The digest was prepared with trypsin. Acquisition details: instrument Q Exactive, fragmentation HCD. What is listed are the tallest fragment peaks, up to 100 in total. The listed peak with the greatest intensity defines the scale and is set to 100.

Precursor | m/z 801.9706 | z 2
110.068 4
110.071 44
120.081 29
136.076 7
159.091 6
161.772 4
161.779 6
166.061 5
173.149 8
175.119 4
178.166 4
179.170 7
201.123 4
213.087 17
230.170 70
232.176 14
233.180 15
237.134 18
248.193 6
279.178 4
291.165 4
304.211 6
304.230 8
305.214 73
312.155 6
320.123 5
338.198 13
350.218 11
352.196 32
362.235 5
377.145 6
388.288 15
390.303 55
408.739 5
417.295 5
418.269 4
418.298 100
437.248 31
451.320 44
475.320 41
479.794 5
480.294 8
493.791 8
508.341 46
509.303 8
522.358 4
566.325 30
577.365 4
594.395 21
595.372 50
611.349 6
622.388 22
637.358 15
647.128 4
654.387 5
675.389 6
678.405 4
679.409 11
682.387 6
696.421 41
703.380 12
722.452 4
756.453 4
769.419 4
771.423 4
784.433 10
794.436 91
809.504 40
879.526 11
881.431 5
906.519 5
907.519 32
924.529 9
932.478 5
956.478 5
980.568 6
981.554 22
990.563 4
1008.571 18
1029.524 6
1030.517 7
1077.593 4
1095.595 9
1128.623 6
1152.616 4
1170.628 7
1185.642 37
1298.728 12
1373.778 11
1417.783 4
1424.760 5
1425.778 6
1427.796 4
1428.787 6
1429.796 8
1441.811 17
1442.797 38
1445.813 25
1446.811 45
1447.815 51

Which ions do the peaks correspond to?
120.081: immonium F, 305.214: cleaved tag, 320.123: int. FGD, 377.145: int. GFGD, 390.303: a1, 418.298: b1, 451.320: y1, 475.320: b2, 508.341: y2, 577.365: y3-18, 594.395: a3, 595.372: y3, 622.388: b3, 678.405: y4-18, 679.409: b4, 696.421: y4, 794.436: b5, 809.504: y5, 879.526: a6, 906.519: y6-18, 907.519: b6, 924.529: y6, 980.568: a7, 981.554: y7, 990.563: b7-18, 1008.571: b7, 1077.593: b8-18, 1095.595: b8, 1128.623: y8, 1152.616: b9, 1185.642: y9

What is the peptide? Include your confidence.
[TMTpro]-LGFGDLTSGK[TMTpro]
Probability: 0.99

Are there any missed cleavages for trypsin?
No site was missed.

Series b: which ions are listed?
b1, b2, b3, b4, b5, b6, b7, b8 and b9.

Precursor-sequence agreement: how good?
The deviation from the calculated m/z of 801.9710 is -0.5 ppm.

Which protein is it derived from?
Cytochrome c oxidase assembly protein COX19 (COX19, Q49B96), residues 76 to 85.